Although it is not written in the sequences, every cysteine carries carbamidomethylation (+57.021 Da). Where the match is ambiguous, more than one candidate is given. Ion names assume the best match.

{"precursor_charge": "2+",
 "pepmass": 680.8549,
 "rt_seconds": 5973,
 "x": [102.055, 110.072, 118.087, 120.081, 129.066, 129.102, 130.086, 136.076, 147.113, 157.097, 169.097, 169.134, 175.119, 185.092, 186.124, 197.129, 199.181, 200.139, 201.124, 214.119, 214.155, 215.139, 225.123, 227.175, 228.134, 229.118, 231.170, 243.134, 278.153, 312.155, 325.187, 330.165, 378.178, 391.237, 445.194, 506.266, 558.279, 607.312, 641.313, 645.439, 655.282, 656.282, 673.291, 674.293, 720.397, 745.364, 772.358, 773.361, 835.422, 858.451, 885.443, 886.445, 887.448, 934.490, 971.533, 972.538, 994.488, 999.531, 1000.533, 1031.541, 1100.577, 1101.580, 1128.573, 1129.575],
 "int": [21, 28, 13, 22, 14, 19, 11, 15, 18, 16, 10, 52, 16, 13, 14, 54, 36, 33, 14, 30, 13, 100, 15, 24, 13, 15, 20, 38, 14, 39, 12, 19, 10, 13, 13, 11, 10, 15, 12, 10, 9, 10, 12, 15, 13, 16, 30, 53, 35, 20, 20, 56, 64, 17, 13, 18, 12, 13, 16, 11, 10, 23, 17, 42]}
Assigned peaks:
- 102.055: a1
- 129.102: y1-H2O
- 130.086: y1-NH3
- 147.113: y1
- 215.139: a2
- 225.123: b2-H2O
- 243.134: b2
- 278.153: y2
- 312.155: b3-H2O
- 330.165: b3
- 391.237: y3
- 445.194: internal DLTD
- 506.266: y4
- 607.312: y5
- 641.313: b6
- 720.397: y6
- 835.422: y7
- 934.490: y8
- 1031.541: y9
Candidates:
1) EISPVDLTDLMK: 99%
Elemental formula: C59H101N13O21S | Mass error: -0.2 ppm | Share of listed intensity explained: 31% | Cleavages seen: 10 of 11 | Observed mass: 1359.695 Da

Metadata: Derived from Staphylococcus aureus. The enzyme used for digestion was trypsin. Measurements were performed with Q Exactive HF as the instrument.